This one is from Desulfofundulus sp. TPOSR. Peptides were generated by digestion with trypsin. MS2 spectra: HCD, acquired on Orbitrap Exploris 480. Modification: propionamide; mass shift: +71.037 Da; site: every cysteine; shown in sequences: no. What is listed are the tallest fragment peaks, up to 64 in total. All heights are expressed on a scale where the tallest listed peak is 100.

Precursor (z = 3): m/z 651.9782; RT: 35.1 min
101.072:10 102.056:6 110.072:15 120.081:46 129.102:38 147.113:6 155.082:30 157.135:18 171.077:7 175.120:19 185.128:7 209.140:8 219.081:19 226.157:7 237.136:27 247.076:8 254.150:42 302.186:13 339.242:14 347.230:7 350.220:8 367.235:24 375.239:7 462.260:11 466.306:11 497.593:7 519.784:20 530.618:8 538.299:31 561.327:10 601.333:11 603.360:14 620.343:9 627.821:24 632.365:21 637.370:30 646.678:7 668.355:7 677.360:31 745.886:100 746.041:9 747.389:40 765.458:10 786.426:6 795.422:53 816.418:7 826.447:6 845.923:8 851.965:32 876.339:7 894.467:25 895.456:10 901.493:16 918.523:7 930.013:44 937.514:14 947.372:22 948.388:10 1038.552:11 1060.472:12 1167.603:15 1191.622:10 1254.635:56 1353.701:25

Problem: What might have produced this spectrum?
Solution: DMQEDKEALFDAVDTVK (confidence 99%)

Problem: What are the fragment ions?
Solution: Imm-Q = 101.072, Imm-E = 102.056, Imm-F = 120.081, y1-H2O = 129.102, y1 = 147.113, a2 = 219.081, b2 = 247.076, y3 = 347.230, y4 = 462.260, y5 = 561.327, y6 = 632.365, y12^2+ = 668.355, y7 = 747.389, y15-NH3^2+ = 845.923, b7 = 876.339, y8 = 894.467, b8 = 947.372, b9 = 1060.472

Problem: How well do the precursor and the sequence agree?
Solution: Theory gives m/z 651.9752; the error is then +4.6 ppm.